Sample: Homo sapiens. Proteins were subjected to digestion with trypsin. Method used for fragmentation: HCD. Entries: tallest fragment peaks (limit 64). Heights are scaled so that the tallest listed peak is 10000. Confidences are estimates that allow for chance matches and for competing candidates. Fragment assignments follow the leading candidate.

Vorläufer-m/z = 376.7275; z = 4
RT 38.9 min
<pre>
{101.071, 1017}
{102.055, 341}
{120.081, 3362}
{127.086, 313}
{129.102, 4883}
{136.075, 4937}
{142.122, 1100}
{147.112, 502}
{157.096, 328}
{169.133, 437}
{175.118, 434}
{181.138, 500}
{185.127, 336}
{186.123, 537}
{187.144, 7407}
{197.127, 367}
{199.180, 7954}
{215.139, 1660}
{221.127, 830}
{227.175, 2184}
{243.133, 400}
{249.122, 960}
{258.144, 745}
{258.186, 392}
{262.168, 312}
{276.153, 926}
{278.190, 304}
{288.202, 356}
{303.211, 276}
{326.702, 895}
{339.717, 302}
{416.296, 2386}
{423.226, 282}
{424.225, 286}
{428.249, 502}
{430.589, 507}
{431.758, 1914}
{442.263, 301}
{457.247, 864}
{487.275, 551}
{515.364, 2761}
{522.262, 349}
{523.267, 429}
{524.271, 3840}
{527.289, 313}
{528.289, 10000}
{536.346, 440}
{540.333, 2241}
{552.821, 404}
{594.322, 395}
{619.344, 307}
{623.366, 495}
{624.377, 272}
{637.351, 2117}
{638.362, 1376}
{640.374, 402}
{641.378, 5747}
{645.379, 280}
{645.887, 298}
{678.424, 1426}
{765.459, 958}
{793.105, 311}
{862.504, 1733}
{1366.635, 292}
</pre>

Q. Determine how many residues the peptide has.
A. 13 residues.

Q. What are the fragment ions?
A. 147.112 (y(1)), 303.211 (y(2)), 416.296 (y(3)), 515.364 (y(4)), 258.186 (y(4)++), 678.424 (y(5)), 339.717 (y(5)++), 765.459 (y(6)), 862.504 (y(7)), 431.758 (y(7)++), 552.821 (y(9)++), 645.379 (y(11)++), 430.589 (y(11)+++), 215.139 (b(2)), 129.102 (y(1)-H2O), 487.275 (y(8)-H2O++), 197.127 (b(2)-H2O), 187.144 (a(2)), 428.249 (GKLE internal), 102.055 (imm. E), 136.075 (imm. Y)

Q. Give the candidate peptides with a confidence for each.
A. TIGKLEPSYVIRK - 0.99

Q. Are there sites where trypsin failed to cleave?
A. 2, after K4 and R12.

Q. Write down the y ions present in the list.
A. y1, y2, y3, y4, y5, y6, y7, y9 and y11.

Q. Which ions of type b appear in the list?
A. b2.

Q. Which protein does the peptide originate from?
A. Vacuolar protein sorting-associated protein 11 homolog (VPS11, Q9H270), residues 414 to 426.